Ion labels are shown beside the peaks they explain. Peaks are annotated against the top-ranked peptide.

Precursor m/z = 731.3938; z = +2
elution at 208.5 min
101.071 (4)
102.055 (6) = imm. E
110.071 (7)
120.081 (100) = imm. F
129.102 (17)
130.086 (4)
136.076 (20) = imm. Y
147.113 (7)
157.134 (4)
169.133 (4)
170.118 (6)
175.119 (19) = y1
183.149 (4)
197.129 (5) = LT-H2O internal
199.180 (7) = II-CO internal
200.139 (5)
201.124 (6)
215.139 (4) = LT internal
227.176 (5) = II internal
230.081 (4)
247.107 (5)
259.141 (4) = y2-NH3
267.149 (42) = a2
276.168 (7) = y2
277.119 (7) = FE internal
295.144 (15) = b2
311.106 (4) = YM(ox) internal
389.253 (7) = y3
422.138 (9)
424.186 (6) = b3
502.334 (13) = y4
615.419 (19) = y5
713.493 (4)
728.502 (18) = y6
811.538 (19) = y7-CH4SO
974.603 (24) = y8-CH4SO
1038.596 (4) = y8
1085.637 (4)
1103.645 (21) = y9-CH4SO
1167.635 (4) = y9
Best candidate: FFEYM(ox)IILLTR
Certainty: firm
Elemental formula: C71H108N14O17S; Monoisotopic mass: 1460.7738 Da; Error: -0.5 ppm; Protein: GTPase IMAP family member 8 (GIMAP8, Q8ND71); Residues: 355-365; Taxon: Homo sapiens

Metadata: In terms of species, the sample is from Homo sapiens. Conditions of this sample: strain: primary human umbilical vein endothelial cells (HUVEC); material: cells; extract: nuclear protein fraction; treatment: untreated control; method: Q Exactive, data-dependent label-free. Proteolysis was carried out with trypsin. The spectra were recorded with HCD fragmentation.